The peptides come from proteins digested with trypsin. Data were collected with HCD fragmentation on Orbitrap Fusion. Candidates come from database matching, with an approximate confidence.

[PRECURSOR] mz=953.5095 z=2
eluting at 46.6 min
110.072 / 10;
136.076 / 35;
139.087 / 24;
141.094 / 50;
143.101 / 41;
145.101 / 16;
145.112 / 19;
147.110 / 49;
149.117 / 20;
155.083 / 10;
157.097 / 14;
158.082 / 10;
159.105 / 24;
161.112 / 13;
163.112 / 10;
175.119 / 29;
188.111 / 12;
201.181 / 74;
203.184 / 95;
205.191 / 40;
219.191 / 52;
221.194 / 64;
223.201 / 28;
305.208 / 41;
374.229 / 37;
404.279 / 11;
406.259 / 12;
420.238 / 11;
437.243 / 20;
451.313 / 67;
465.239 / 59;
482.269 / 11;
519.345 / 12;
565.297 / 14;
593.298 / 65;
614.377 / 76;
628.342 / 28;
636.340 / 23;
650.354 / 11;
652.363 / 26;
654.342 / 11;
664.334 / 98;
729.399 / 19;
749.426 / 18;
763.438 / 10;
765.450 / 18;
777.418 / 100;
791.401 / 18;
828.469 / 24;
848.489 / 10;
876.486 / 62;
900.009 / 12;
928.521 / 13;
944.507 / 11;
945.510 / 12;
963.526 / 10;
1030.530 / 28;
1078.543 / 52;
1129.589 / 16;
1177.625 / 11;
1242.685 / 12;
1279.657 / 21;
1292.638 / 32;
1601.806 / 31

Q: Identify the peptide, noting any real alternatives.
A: [iTRAQ8plex]-C[Carbamidomethyl]QALVSDVDYK[iTRAQ8plex] (very high, 99%)

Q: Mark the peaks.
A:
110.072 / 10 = ?;
136.076 / 35 = Imm-Y;
139.087 / 24 = ?;
141.094 / 50 = ?;
143.101 / 41 = ?;
145.101 / 16 = ?;
145.112 / 19 = ?;
147.110 / 49 = ?;
149.117 / 20 = ?;
155.083 / 10 = ?;
157.097 / 14 = ?;
158.082 / 10 = ?;
159.105 / 24 = ?;
161.112 / 13 = ?;
163.112 / 10 = ?;
175.119 / 29 = ?;
188.111 / 12 = ?;
201.181 / 74 = ?;
203.184 / 95 = ?;
205.191 / 40 = ?;
219.191 / 52 = ?;
221.194 / 64 = ?;
223.201 / 28 = ?;
305.208 / 41 = intact tag;
374.229 / 37 = ?;
404.279 / 11 = ?;
406.259 / 12 = ?;
420.238 / 11 = ?;
437.243 / 20 = a1;
451.313 / 67 = y1;
465.239 / 59 = b1;
482.269 / 11 = ?;
519.345 / 12 = ?;
565.297 / 14 = y7++;
593.298 / 65 = b2;
614.377 / 76 = y2;
628.342 / 28 = ?;
636.340 / 23 = a3;
650.354 / 11 = ?;
652.363 / 26 = ?;
654.342 / 11 = ?;
664.334 / 98 = b3;
729.399 / 19 = y3;
749.426 / 18 = a4;
763.438 / 10 = ?;
765.450 / 18 = ?;
777.418 / 100 = b4;
791.401 / 18 = ?;
828.469 / 24 = y4;
848.489 / 10 = a5;
876.486 / 62 = b5;
900.009 / 12 = ?;
928.521 / 13 = ?;
944.507 / 11 = precursor-H2O++;
945.510 / 12 = b6-H2O;
963.526 / 10 = b6;
1030.530 / 28 = y6;
1078.543 / 52 = b7;
1129.589 / 16 = y7;
1177.625 / 11 = b8;
1242.685 / 12 = y8;
1279.657 / 21 = ?;
1292.638 / 32 = b9;
1601.806 / 31 = ?

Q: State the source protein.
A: Nebulin isoform 3 (A0A481BBQ7), residues 2343 to 2353 (shared; other genes: 42).

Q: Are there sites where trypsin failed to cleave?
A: None were missed.